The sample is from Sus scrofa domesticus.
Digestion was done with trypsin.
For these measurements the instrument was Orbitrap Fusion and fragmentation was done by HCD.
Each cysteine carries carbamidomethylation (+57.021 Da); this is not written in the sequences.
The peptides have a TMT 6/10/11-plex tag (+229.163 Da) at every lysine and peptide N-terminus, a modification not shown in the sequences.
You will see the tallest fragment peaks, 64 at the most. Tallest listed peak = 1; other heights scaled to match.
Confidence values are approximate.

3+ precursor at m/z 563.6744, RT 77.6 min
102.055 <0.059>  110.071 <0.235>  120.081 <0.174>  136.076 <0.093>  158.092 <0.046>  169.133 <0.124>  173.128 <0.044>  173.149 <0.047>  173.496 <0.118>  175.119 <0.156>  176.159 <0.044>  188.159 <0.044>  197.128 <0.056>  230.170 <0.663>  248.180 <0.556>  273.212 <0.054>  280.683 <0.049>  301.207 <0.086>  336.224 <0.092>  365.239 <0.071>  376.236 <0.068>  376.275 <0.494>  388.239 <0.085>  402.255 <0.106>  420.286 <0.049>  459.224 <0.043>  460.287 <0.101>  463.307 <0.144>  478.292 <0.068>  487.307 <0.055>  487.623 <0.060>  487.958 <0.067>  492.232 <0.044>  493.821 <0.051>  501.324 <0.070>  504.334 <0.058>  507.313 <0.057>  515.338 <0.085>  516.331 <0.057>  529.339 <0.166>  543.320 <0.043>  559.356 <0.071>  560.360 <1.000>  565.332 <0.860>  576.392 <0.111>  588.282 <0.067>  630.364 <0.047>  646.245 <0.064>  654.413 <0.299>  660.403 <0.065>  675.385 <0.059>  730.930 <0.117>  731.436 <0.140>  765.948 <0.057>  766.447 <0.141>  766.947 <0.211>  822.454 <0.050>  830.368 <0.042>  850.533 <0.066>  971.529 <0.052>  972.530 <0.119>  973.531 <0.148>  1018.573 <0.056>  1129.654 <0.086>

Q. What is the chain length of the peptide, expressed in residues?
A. 11 amino acid residues.

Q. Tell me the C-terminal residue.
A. Residue: lysine (K).

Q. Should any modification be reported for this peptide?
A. Nope.

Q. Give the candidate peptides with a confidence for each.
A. ATIRPVFDPSK [very high]

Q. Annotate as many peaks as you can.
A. y3 560.360, b8++ 565.332, intact tag 230.170, y1 376.275, b4-NH3 654.413, Imm-F 120.081, y2 463.307, int PV-CO 169.133, b2 402.255, b4++ 336.224, b1 301.207, b8 1129.654, b3 515.338, b5-NH3++ 376.236, b6-NH3 850.533, y4 675.385, int PV 197.128, y7 1018.573, a1 273.212, y5 822.454, y3++ 280.683, int PVFD 459.224

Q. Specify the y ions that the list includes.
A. y1, y2, y3, y4, y5 and y7.